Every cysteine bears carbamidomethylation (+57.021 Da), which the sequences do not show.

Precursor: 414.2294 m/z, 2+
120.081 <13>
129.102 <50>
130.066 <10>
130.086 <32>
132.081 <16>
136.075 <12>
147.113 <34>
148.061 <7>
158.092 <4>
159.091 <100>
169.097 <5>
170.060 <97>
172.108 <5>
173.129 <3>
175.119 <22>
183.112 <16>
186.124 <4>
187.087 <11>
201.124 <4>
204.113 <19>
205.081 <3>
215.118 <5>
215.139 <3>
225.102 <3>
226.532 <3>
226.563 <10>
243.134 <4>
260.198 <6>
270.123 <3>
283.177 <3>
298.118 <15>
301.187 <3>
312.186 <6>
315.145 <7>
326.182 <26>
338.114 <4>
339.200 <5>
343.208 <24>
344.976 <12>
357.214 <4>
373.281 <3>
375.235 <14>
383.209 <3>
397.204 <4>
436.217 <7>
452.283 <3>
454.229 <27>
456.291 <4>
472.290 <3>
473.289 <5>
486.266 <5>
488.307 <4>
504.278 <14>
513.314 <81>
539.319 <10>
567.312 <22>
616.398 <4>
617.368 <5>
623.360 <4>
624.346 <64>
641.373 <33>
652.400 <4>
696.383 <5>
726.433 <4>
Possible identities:
* WQGLPAR (prob. 99%)
Modifications: none | Molecular formula: C38H58N12O9 | Theoretical neutral mass: 826.4450 Da | Precursor error: -0.9 ppm | Share of listed intensity explained: 41% | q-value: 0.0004 | Source protein: Urocanate hydratase (hutU, A0ABX5QSJ1) | Precursor neutral mass: 826.444 Da | Stretches of unproven order: P5-A6
Assignments:
175.119,y1
343.208,y3
456.291,y4
513.314,y5
641.373,y6
315.145,b2
158.092,y1-NH3
326.182,y3-NH3
624.346,y6-NH3
298.118,b2-NH3
169.097,internal PA
339.200,internal GLPA
159.091,immonium W

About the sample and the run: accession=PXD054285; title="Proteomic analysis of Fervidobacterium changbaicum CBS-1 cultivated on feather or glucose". Sample origin: Fervidobacterium changbaicum. The sample: strain: CBS-1; genome: CP026721. Cleavage enzyme: trypsin. Note that the instrument was Orbitrap Exploris 480.